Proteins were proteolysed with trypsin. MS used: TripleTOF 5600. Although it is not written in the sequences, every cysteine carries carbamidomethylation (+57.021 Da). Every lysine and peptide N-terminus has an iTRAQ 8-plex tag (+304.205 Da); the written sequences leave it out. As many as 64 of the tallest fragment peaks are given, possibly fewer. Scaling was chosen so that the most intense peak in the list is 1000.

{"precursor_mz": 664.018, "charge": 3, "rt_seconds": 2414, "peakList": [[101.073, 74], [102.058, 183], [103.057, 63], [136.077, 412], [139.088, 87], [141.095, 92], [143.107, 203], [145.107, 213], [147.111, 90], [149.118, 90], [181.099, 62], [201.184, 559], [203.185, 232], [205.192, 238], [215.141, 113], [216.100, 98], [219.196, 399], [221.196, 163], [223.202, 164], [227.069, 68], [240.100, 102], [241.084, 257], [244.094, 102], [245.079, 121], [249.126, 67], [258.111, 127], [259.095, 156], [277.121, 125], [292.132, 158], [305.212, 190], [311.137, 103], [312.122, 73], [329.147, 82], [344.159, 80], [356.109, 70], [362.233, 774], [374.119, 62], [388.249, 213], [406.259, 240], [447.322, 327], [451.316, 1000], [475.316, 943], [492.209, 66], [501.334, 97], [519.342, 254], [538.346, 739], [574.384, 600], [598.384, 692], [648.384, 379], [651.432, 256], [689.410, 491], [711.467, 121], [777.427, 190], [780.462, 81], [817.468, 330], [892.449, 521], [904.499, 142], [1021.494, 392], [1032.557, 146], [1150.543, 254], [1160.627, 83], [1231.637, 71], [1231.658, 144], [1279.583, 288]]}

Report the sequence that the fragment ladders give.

With a charge of 3+, the precursor at m/z 664.018 amounts to 1989.032 Da as a neutral molecule.

Series: y; read from: C-terminus; start: water plus a proton (19.018):
y1 451.316: +432.298 = K(+304.21)
y2 598.384: +147.068 = F
y3 711.467: +113.083 = L/I
The last y ion falls 1278.57 short of MH+, which corresponds to a stretch of undetermined residues

b ions, from the N-terminus, starting at a proton (1.007):
b1 406.259: +405.252 = T with the terminal +304.21
b2 519.342: +113.083 = L/I
b3 648.384: +129.042 = E
b4 777.427: +129.043 = E
b5 892.449: +115.022 = D
b6 1021.494: +129.045 = E
b7 1150.543: +129.049 = E
b8 1279.583: +129.040 = E
Last b ion to whole peptide (MH+, less water): 692.45 = a stretch of undetermined residues

It matches TLEEDEEELFK, which is 1989.040 Da by calculation. Telling L from I takes more than these masses.

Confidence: 99%
Fragment matches: 305.212 [cleaved tag] | 356.109 [int(EED-H2O)] | 374.119 [int(EED)] | 406.259 [b1] | 451.316 [y1] | 501.334 [b2-H2O] | 519.342 [b2] | 598.384 [y2] | 648.384 [b3] | 711.467 [y3] | 777.427 [b4] | 892.449 [b5] | 1021.494 [b6] | 1150.543 [b7] | 1279.583 [b8]